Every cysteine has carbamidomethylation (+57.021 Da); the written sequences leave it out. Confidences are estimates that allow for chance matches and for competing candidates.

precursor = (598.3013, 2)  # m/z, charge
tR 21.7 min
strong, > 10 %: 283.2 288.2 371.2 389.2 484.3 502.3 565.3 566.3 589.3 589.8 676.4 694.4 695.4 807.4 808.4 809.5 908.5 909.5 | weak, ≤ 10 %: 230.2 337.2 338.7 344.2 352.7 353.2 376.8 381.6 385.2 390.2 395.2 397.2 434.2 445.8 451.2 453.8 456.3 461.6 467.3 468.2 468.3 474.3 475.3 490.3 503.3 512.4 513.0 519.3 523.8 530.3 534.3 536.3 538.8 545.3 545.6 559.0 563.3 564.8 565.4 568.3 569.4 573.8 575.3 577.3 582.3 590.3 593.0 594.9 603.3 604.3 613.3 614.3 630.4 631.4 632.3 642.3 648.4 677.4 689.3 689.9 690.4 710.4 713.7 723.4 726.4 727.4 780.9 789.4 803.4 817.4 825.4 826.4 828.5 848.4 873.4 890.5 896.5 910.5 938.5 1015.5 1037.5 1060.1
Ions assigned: y6^2 = 283.2 | b3 = 288.2 | b4-H2O = 371.2 | b4 = 389.2 | y4 = 397.2 | y5 = 468.3 | a5 = 474.3 | b5-H2O = 484.3 | b5 = 502.3 | b5 iso1 = 503.3 | y6 = 565.3 | precursor-H2O^2 = 589.3 | b6-H2O = 613.3 | b6-NH3 = 614.3 | b6 = 631.4 | y7-H2O = 676.4 | y7-H2O iso1 = 677.4 | y7 = 694.4 | y7 iso1 = 695.4 | b7-H2O = 710.4 | y8-H2O = 789.4 | y8 = 807.4 | y8 iso1 = 808.4 | y9-H2O = 890.5 | y9 = 908.5 | y10 = 1037.5
Best match: TGETLEPAGAHL
Certainty: 99%
Mods: none
Elemental formula: C51H82N14O19
Error: -0.0 ppm
Share of listed intensity explained: 54%
Cleavages seen: 7 of 11
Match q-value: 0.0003
Protein match: A-kinase anchor protein 12 (AKAP12, Q02952)
Location: 1440-1451
Observed mass: 1194.588 Da
Cleavage: one end was not made by the enzyme

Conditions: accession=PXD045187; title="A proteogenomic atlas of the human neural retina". This sample is of Homo sapiens origin. Recorded for this sample: material: neural retina; clinical group: healthy (no visual impairment). Proteins were subjected to digestion with chymotrypsin. MS instrument: timsTOF Pro 2. Fragment tolerance: 0.5 m/z.